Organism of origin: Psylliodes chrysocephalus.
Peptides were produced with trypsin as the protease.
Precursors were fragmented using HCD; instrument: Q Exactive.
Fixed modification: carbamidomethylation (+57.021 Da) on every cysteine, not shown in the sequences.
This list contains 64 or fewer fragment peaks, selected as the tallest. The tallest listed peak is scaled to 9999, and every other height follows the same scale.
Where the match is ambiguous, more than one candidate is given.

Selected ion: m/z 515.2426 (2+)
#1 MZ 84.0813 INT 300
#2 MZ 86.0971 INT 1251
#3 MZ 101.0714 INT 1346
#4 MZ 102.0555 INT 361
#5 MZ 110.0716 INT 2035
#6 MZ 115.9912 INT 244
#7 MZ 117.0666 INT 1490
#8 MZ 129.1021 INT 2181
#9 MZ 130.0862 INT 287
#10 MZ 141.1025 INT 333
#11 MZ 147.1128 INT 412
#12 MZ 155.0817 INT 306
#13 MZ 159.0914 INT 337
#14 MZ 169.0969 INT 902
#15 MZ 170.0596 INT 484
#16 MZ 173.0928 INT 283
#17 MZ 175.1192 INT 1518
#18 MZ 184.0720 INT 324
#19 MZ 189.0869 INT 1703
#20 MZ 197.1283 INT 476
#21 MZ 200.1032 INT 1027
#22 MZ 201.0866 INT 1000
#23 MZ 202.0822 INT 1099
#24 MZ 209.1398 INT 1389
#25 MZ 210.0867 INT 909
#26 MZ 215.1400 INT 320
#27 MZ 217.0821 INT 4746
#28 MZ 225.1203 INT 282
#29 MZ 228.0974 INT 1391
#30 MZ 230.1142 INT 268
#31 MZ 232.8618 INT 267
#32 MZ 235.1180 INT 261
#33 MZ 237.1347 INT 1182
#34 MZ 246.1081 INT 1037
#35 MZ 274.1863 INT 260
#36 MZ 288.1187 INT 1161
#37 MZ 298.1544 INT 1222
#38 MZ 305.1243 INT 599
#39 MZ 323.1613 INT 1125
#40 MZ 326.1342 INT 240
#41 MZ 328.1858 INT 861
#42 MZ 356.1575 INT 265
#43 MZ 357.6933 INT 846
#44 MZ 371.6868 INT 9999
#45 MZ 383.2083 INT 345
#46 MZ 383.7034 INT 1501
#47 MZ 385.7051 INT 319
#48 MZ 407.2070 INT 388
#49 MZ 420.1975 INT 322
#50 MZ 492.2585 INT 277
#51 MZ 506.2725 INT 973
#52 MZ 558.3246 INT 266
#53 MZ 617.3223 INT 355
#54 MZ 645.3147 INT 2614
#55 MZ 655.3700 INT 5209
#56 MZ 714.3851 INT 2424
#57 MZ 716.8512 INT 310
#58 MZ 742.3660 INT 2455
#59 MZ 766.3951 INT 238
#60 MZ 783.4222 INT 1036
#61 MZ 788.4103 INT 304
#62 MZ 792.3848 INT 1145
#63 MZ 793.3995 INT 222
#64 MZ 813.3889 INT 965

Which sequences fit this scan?
SEAPPQMGGR
Match confidence: almost certain
Other candidates: none in contention

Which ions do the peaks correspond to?
101.0714 Q immonium | 102.0555 E immonium | 175.1192 y1 | 189.0869 a2 | 217.0821 b2 | 288.1187 b3 | 323.1613 y6 2+ | 371.6868 y7 2+ | 407.2070 y8 2+ | 645.3147 y6 | 742.3660 y7